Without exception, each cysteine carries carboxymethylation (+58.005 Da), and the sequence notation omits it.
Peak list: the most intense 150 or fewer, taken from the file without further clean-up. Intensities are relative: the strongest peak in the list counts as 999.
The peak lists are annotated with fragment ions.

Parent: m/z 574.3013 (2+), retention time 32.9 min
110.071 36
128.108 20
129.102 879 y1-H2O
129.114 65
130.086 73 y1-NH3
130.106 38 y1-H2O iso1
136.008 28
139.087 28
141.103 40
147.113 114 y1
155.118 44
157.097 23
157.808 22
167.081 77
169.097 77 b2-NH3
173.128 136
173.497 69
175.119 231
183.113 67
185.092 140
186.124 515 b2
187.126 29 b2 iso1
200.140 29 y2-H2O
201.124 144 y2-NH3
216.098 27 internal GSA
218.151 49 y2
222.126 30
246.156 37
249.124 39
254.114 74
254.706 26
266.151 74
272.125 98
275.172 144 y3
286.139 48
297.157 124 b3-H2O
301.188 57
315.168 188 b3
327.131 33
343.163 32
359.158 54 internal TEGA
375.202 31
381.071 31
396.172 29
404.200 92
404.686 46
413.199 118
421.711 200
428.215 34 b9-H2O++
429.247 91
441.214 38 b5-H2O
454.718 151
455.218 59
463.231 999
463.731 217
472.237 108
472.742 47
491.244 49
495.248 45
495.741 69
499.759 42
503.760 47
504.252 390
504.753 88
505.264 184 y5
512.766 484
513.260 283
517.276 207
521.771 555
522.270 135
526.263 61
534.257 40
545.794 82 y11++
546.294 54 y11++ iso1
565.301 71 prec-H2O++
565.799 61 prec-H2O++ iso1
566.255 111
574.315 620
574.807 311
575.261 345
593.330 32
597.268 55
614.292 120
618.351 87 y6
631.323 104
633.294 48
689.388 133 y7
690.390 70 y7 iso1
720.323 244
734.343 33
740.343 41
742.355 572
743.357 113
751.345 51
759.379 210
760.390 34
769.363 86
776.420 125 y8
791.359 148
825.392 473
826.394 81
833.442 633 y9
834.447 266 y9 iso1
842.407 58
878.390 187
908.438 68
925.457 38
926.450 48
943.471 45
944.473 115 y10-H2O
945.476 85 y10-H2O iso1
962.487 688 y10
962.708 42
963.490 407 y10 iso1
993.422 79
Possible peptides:
  GKEGSALTEGAK - high
Calculated monoisotopic mass: 1146.5881 Da
Precursor error: -0.0 ppm
Explained intensity: 34%
Source protein: Band 4.1-like protein 3 (EPB41L3, Q9Y2J2)
Neutral mass: 1146.588 Da
Order not shown by the fragments: T8-E9

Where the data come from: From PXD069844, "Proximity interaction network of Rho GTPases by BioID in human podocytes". Source species: Homo sapiens. Sample conditions: material: immortalized podocytes, streptavidin pulldown; treatment: BioID bait Rac1; genotype: wild type. Digestion enzyme: trypsin. The spectra were recorded on Orbitrap Fusion.